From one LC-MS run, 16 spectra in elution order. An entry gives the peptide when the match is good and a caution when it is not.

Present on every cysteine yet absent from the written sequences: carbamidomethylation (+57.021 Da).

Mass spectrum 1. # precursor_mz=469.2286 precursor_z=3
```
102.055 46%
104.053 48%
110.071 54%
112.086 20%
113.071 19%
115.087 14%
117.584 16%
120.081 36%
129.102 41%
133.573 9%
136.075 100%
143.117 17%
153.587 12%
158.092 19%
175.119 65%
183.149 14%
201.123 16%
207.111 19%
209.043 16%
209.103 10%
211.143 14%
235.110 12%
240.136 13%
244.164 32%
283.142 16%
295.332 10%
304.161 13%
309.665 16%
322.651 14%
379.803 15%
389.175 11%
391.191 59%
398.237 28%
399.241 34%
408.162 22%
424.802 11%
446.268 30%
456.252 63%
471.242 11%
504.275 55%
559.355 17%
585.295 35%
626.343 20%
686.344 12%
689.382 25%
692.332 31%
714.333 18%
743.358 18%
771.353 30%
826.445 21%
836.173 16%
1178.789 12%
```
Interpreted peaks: y_1 175.12 | y_2 304.16 | y_3 391.19 | y_4 504.28 | y_6 692.33 | b_4 456.25 | b_5 585.30 | b_6 714.33 | b_7 771.35 | y_1-NH3 158.09 | a_6 686.34 | a_7 743.36 | imm E 102.06 | imm M 104.05 | imm R-NH3 112.09
Leading candidate: RIADEEGMLSER [confident, 99%]
PTMs: none
Monoisotopic mass: 1404.6667 Da
Organism: Nitrospira moscoviensis
Termini: one end was not made by the enzyme

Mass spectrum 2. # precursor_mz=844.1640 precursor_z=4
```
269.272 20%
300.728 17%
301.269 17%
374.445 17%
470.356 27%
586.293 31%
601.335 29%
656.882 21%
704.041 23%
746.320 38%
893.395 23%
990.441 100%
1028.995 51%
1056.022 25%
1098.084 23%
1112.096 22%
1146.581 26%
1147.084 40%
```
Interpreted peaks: y_5 586.29 | y_6 746.32 | y_7 893.40 | y_8 990.44 | y_18++ 1029.00 | b_19+++ 704.04 | b_20++ 1112.10
Leading candidate: N(deam)GRPHEFVHLQPARPISTALCPFCPGQER via the M+1 peak [probable, 85%]; else NGRPHEFVHLQ(deam)PARPISTALCPFCPGQER via the M+1 peak [unlikely, 5%]
PTMs: deamidation on N1
Monoisotopic mass: 3371.6404 Da
Organism: Nitrospira moscoviensis

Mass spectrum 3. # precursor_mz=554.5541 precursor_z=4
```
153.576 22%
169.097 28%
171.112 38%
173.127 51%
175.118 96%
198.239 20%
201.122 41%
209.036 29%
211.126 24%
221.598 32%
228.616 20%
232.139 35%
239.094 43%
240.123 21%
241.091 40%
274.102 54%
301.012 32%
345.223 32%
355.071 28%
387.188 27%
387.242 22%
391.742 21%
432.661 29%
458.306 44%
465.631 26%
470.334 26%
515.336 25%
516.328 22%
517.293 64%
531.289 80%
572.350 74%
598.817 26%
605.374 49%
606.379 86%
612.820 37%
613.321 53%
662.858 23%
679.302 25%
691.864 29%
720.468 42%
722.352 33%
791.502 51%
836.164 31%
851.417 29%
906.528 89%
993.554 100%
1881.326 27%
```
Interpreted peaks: y_1 175.12 | y_2 232.14 | y_3 345.22 | y_4 458.31 | y_6 572.35 | b_2 201.12 | b_9++ 531.29 | b_10++ 612.82 | a_2 173.13 | b_10++ iso1 613.32
Leading candidate: SIIREDHPLYVGVYGGLIGR via the M+1 peak [probable, 90%]
PTMs: none
Monoisotopic mass: 2213.1957 Da
Organism: Nitrospira moscoviensis

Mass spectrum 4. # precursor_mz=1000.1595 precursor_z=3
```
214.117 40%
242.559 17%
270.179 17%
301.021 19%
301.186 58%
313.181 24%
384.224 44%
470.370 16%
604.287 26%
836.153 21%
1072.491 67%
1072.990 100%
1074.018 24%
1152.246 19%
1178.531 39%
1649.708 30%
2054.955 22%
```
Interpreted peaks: y_17++ 1072.49 | b_3 270.18 | b_4 384.22 | y_17++ iso1 1072.99
Leading candidate: AVVNVWGKPPYHHSEFTHFFVMPDR via the M+1 peak [possible, 60%]; else none of these [possible, 40%]

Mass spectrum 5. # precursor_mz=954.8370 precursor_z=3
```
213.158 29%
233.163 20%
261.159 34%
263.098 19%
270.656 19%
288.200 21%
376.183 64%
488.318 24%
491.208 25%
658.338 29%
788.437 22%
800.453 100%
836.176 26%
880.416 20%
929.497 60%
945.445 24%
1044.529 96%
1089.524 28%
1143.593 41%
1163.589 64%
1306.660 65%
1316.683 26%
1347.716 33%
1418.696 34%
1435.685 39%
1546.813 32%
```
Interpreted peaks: y_2 288.20 | y_4 488.32 | y_6 788.44 | y_9 1163.59 | y_11 1347.72 | y_13 1546.81 | b_2 213.16 | b_12++ 658.34 | y_23-NH3++ 1316.68
Leading candidate: VITEADSHLHLVAQALNNFHYTVLR via the M+1 peak [probable, 90%]
PTMs: none
Monoisotopic mass: 2860.4984 Da
Organism: Nitrospira moscoviensis

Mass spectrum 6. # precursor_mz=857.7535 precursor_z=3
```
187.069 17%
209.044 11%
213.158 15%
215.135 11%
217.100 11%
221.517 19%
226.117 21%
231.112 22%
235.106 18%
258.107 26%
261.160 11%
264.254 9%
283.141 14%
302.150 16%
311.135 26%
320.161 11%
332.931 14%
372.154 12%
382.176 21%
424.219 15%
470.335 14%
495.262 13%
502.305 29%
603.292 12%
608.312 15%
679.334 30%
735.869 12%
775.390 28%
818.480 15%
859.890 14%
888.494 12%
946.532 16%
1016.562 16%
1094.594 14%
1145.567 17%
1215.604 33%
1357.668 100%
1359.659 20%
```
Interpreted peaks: y_4 502.31 | y_8 888.49 | y_10 1016.56 | y_13 1357.67 | y_13++ 679.33 | y_14++ 735.87 | b_4 372.15 | int(EGA) 258.11 | int(AYF) 382.18 | int(YFL) 424.22 | int(AYFL) 495.26
Leading candidate: GGEQAYAYFLIPDEGALTGDAQKR via the M+1 peak [probable, 90%]
PTMs: none
Monoisotopic mass: 2569.2449 Da
Organism: Nitrospira moscoviensis

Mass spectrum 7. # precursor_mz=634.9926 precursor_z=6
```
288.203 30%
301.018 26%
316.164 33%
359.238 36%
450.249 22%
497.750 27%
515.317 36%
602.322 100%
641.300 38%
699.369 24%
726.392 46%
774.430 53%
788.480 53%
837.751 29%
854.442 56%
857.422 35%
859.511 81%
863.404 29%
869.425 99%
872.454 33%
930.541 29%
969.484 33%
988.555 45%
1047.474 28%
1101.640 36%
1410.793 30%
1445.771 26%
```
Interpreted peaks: y_2 288.20 | y_3 359.24 | y_6 726.39 | y_7 857.42 | y_8++ 497.75 | y_11++ 641.30 | y_23+++ 869.43
Leading candidate: EPPTITLFSVLPHTRPPWPVDAASAEHMETHALR via the M+1 peak [possible, 60%]; else none of these [possible, 40%]

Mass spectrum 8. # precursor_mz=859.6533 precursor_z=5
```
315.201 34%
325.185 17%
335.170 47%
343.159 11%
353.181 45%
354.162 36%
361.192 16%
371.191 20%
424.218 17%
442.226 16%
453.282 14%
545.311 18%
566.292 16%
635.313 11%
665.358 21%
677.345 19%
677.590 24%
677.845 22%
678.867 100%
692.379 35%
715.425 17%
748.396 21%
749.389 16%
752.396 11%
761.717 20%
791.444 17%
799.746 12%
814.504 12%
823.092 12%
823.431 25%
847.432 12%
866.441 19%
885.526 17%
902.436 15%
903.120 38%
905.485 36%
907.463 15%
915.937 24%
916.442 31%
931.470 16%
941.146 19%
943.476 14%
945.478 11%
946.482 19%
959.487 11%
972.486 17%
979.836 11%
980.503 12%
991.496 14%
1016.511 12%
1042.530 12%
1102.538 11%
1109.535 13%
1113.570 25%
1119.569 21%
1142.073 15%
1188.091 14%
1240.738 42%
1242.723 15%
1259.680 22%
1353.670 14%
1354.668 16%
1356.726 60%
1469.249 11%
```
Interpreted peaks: y_3 315.20 | y_5 545.31 | y_6 692.38 | y_7 791.44 | y_8 905.49 | y_12 1259.68 | y_13 1356.73 | y_13++ 678.87 | b_3 371.19 | b_4 442.23 | b_26+++ 946.48 | b_3-H2O 353.18 | b_3-NH3 354.16 | b_4-H2O 424.22 | b_6-H2O 635.31 | b_7-H2O 748.40 | b_21-NH3++ 1119.57 | b_22-NH3++ 1188.09 | b_25-H2O++ 1353.67 | int(PNL) 325.19 | int(PNLK) 453.28 | int(PPASVN) 566.29
Leading candidate: QEIAPNLKPGSYLAFGHGFNIHFGQIVPPASVNVFMVAPK via the M+2 peak [likely, 75%]; else QEIAPNLKPGSYLAFGHGFN(deam)IHFGQIVPPASVNVFMVAPK via the M+1 peak [unlikely, 10%]; else none of these [unlikely, 15%]
The extra dalton could be deamidation or an isotope peak.
Organism: Nitrospira moscoviensis

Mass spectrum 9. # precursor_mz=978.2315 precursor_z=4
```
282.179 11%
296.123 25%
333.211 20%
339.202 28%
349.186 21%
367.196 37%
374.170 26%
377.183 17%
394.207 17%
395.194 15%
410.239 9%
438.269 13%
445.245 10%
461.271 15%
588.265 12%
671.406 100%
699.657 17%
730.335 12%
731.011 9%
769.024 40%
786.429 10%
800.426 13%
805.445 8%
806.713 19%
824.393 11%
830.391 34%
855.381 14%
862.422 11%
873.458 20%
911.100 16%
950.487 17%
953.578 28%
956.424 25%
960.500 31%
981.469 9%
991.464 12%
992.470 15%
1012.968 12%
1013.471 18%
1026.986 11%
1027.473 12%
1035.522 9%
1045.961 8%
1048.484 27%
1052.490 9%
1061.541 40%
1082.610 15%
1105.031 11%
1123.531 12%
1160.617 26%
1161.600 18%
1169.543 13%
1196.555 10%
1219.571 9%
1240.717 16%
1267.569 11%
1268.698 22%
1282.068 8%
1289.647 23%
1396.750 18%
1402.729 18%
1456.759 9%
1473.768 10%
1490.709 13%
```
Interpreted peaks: y_3 333.21 | y_4 461.27 | y_6 671.41 | y_7 786.43 | y_8 873.46 | y_9 960.50 | y_10 1061.54 | y_11 1160.62 | y_12 1289.65 | y_13 1402.73 | y_14 1473.77 | y_14-NH3 1456.76 | b_3-NH3 296.12 | b_4-H2O 394.21 | b_4-NH3 395.19 | b_9-H2O 981.47 | b_10-H2O 1052.49 | b_11-H2O 1123.53 | b_18-NH3++ 956.42 | b_19-H2O++ 991.46 | b_20-H2O++ 1026.99 | b_20-NH3++ 1027.47 | int(PLQ) 339.20 | int(PEF) 374.17 | int(PLQV) 438.27 | int(PEFVD) 588.27
Leading candidate: QPSVPEFVDAAVATHESYAAHDLALEVTSSDPLQVSK via the M+1 peak [probable, 90%]
PTMs: none
Monoisotopic mass: 3907.9116 Da
Organism: Nitrospira moscoviensis

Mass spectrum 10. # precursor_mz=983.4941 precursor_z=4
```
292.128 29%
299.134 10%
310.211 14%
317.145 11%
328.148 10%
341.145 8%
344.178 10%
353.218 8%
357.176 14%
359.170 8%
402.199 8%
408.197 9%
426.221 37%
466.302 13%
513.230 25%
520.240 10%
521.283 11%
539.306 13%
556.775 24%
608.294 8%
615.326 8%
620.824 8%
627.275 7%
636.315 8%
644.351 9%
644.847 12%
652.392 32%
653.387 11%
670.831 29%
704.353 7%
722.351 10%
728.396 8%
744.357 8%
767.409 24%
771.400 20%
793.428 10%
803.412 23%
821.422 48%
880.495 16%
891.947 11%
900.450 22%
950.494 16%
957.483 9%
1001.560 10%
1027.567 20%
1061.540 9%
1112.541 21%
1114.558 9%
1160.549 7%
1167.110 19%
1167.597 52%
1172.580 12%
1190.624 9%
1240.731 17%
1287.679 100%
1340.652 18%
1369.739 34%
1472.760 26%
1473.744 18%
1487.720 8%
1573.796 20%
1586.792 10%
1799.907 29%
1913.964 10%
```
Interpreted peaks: y_4 426.22 | y_5 539.31 | y_6 652.39 | y_7 767.41 | y_8 880.50 | y_9 1027.57 | y_10 1190.62 | y_11 1287.68 | y_11++ 644.35 | y_13 1472.76 | y_14 1573.80 | y_16 1799.91 | y_16++ 900.45 | y_17 1913.96 | y_17++ 957.48 | b_6 521.28 | b_9 722.35 | b_10 821.42 | b_12 1112.54 | b_12++ 556.78 | b_14 1340.65 | b_14++ 670.83 | b_15 1487.72 | b_15++ 744.36 | b_16 1586.79 | y_16-NH3++ 891.95 | b_9-H2O 704.35 | b_10-H2O 803.41 | a_10 793.43 | int(YQ) 292.13 | int(STQ-H2O) 299.13 | int(STQ) 317.15 | int(PET) 328.15 | int(NPE) 341.15 | int(QLD) 357.18 | int(PETGQ) 513.23 | int(YQLD) 520.24 | y_11++ iso1 644.85
Leading candidate: LGGGHVGGSVYQLDFVSTQINPETGQPYFLDLIGGHR via the M+2 peak [probable, 85%]; else LGGGHVGGSVYQLDFVSTQ(deam)INPETGQPYFLDLIGGHR via the M+1 peak [unlikely, 10%]
The extra dalton could be deamidation or an isotope peak.
PTMs: none
Monoisotopic mass: 3927.9544 Da
Organism: Nitrospira moscoviensis

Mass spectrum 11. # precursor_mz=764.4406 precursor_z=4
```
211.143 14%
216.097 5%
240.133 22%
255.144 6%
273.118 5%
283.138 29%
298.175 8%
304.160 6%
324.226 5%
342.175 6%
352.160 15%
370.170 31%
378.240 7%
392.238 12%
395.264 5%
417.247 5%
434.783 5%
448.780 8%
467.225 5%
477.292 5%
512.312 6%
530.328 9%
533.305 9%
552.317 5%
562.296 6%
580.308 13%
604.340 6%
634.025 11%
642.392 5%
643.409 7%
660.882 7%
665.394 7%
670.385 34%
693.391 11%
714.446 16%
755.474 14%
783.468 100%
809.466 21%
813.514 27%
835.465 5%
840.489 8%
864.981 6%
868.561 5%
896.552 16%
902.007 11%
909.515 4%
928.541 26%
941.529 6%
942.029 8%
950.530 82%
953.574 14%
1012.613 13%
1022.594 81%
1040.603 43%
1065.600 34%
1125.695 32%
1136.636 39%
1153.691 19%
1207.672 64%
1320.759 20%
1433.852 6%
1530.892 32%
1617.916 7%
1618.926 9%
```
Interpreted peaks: y_2 304.16 | y_3 417.25 | y_4 530.33 | y_5 643.41 | y_6 714.45 | y_7 813.51 | y_8 928.54 | y_9 1065.60 | y_9++ 533.31 | y_10 1136.64 | y_11 1207.67 | y_11++ 604.34 | y_12 1320.76 | y_12++ 660.88 | y_13 1433.85 | y_14 1530.89 | y_15 1617.92 | y_15++ 809.47 | y_17++ 902.01 | y_18++ 950.53 | y_18+++ 634.03 | b_4 512.31 | b_6 670.39 | b_7 783.47 | b_7++ 392.24 | b_8 896.55 | b_8++ 448.78 | b_9 953.57 | b_9++ 477.29 | b_10 1040.60 | b_11 1153.69 | y_16-NH3++ 864.98 | y_18-H2O++ 941.53 | b_10-H2O 1022.59 | a_6 642.39 | a_7 755.47 | a_8 868.56 | a_10 1012.61 | a_11 1125.70 | int(LP) 211.14 | int(QS) 216.10 | int(GQS) 273.12 | int(PGQ) 283.14 | int(SLP) 298.18 | int(PLI) 324.23 | int(HDV) 352.16 | int(PGQS) 370.17 | int(PLIA) 395.26 | int(PGQSP) 467.23 | int(PGQSPL) 580.31 | y_18-H2O++ iso1 942.03 | y_15 iso1 1618.93
Leading candidate: LREISALLGSLPGQSPLIAAHDVALLIER via the M+2 peak [confident, 99%]
PTMs: none
Monoisotopic mass: 3051.7445 Da
Organism: Nitrospira moscoviensis

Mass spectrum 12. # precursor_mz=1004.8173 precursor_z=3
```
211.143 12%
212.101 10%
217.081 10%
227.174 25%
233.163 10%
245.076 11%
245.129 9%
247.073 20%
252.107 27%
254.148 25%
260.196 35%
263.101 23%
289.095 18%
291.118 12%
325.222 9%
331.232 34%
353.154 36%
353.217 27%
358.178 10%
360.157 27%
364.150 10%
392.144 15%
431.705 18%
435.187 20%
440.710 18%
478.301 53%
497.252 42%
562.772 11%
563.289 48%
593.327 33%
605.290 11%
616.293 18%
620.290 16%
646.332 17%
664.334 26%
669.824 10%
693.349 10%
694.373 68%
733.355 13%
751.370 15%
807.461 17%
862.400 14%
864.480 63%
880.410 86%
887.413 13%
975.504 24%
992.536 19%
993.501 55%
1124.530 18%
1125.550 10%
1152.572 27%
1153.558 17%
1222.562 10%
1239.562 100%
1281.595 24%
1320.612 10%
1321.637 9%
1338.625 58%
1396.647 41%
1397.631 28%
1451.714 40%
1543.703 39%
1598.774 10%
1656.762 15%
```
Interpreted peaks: y_2 260.20 | y_3 331.23 | y_4 478.30 | y_5 593.33 | y_6 694.37 | y_7 807.46 | y_8 864.48 | y_9 992.54 | y_10 1152.57 | y_11 1281.60 | y_12 1396.65 | y_13 1543.70 | b_2 252.11 | b_3 353.15 | b_5 563.29 | b_6 664.33 | b_7 751.37 | b_8 880.41 | b_8++ 440.71 | b_9 993.50 | b_9++ 497.25 | y_23-H2O++ 1320.61 | b_6-H2O 646.33 | b_7-H2O 733.36 | b_8-H2O 862.40 | b_8-H2O++ 431.71 | int(PI) 211.14 | int(SE) 217.08 | int(DE) 245.08 | int(FD) 263.10 | int(CQ) 289.10 | int(TDF) 364.15 | int(FDE) 392.14 | int(TDFA) 435.19
Leading candidate: HNTPITSELM(ox)DVLFDECQGITDFAIK via the M+2 peak [probable, 90%]
PTMs: oxidation on M10
Monoisotopic mass: 3009.4100 Da
Organism: Nitrospira moscoviensis

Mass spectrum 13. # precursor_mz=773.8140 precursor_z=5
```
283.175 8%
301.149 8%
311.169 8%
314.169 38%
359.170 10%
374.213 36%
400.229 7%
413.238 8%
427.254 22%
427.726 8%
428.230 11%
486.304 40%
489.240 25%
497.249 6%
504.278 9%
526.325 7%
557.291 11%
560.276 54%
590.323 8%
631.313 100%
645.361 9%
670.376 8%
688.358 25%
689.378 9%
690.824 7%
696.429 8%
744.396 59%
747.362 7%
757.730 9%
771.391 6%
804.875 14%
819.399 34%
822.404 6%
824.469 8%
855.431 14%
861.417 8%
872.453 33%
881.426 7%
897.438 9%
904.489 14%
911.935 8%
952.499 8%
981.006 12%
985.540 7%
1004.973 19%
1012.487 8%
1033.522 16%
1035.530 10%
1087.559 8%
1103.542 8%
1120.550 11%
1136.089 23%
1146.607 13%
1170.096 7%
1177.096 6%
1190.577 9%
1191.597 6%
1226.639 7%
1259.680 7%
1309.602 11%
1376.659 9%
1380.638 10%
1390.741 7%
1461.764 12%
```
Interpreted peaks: y_3 374.21 | y_4 489.24 | y_5 560.28 | y_6 631.31 | y_7 744.40 | y_8 872.45 | y_9 985.54 | b_3 314.17 | b_4 427.25 | b_5 526.33 | b_7 696.43 | b_24++ 1226.64 | y_8-NH3 855.43 | y_8-H2O++ 427.73 | y_8-H2O++ iso1 428.23
Leading candidate: ALELVGLLAGSSPKPADEIESMKDLEALLQLAADAQR via the M+2 peak [probable, 90%]
PTMs: none
Monoisotopic mass: 3862.0398 Da
Organism: Nitrospira moscoviensis

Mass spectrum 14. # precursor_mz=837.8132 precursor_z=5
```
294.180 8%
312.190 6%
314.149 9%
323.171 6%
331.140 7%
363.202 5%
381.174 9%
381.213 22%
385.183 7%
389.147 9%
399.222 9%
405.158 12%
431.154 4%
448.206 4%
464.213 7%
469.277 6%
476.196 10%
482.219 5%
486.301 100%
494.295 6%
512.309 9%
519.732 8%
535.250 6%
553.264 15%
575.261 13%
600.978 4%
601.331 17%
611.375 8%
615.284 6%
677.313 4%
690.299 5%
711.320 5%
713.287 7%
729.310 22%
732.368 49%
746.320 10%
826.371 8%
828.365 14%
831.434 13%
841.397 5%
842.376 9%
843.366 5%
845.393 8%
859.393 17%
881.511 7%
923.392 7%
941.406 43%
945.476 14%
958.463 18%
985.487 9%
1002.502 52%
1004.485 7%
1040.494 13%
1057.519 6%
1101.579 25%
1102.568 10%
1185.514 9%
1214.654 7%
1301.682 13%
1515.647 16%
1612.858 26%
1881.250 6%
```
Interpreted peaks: y_4 486.30 | y_5 601.33 | y_6 732.37 | y_7 831.43 | y_8 945.48 | y_9 1002.50 | y_10 1101.58 | y_11 1214.65 | y_12 1301.68 | y_15 1612.86 | b_7 746.32 | b_8 859.39 | b_9 958.46 | b_10 1057.52 | y_4-NH3 469.28 | y_9-NH3 985.49 | b_8-H2O 841.40 | b_8-NH3 842.38 | b_10-NH3 1040.49 | int(PTL-H2O) 294.18 | int(PTL) 312.19 | int(CAV) 331.14 | int(PDPA) 381.17 | int(CLD) 389.15 | int(PTLS) 399.22 | int(PFC) 405.16 | int(NNSD) 431.15 | int(PFCA) 476.20 | int(PDPAT) 482.22 | int(PTLSL) 512.31 | int(PFCAV) 575.26 | int(PTLSLV) 611.38
Leading candidate: AINNSDMLVVPDPATACLDPFCAVPTLSLVGNVMDPITR via the M+1 peak [probable, 90%]
PTMs: only the fixed ones
Monoisotopic mass: 4183.0462 Da
Organism: Nitrospira moscoviensis

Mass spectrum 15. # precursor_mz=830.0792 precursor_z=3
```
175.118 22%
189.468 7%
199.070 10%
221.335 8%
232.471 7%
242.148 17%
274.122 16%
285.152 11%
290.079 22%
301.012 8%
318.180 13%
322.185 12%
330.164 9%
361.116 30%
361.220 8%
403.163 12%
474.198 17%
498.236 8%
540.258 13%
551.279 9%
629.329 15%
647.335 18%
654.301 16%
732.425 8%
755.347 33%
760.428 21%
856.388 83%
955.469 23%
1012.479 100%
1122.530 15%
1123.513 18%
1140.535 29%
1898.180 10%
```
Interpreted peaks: y_1 175.12 | y_2 322.19 | y_4 540.26 | y_5 654.30 | y_6 755.35 | y_7 856.39 | y_8 955.47 | y_9 1012.48 | y_10 1140.54 | b_3 318.18 | b_6 647.34 | b_7 760.43 | y_9-NH3++ 498.24 | y_10-H2O 1122.53 | y_10-NH3 1123.51 | b_6-H2O 629.33 | a_7 732.43 | int(LQ) 242.15 | int(LC) 274.12 | int(QGV) 285.15 | int(CE) 290.08 | int(LTD) 330.16 | int(CEA) 361.12 | int(LCE) 403.16 | int(LCEA) 474.20
Leading candidate: FGLTDLILCEALQGVTTNSMFR via the M+2 peak [probable, 90%]
PTMs: only the fixed ones
Monoisotopic mass: 2485.2345 Da
Organism: Nitrospira moscoviensis

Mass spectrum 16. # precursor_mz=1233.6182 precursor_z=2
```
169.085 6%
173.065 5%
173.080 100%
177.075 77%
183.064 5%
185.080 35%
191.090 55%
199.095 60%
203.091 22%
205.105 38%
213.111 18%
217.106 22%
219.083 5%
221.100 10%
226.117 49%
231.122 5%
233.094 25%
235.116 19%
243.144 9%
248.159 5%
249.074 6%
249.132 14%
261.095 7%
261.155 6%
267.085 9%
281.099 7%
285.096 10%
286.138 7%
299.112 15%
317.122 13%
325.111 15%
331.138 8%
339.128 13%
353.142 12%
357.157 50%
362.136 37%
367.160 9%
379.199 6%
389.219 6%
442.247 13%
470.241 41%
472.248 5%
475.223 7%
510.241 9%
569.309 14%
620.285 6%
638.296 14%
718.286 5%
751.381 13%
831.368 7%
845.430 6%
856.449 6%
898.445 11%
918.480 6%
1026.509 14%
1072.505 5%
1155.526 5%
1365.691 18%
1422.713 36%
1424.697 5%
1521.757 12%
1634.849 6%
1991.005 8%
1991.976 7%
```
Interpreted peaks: y_2 248.16 | y_3 379.20 | y_4 510.24 | y_5 638.30 | y_6 751.38 | y_7 898.45 | y_9 1026.51 | y_12 1365.69 | y_13 1422.71 | y_14 1521.76 | y_15 1634.85 | y_18 1991.01 | b_2 233.09 | b_3 362.14 | b_4 475.22 | b_7 831.37 | y_5-H2O 620.29 | int(PQM) 357.16 | int(FLQ) 389.22 | int(LPQM) 470.24 | int(PQMLV) 569.31
Leading candidate: TMELPQMLVGPLEGAFLQMMTK via the M+1 peak [confident, 99%]
PTMs: none
Monoisotopic mass: 2464.2238 Da
Organism: Nitrospira moscoviensis

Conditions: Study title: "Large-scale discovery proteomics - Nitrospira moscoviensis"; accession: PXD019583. The sample material stems from Nitrospira moscoviensis. The sample: run type: fraction series; strain: M-1; genome: NZ_CP011801.1; material: cells; medium: NOB mineral salts medium with nitrite; setting: membrane bioreactor, steady state; extract: soluble protein fraction, high pH reversed-phase fractionated; fraction: high pH fraction 8. Protease used: trypsin. MS/MS acquired on Q Exactive.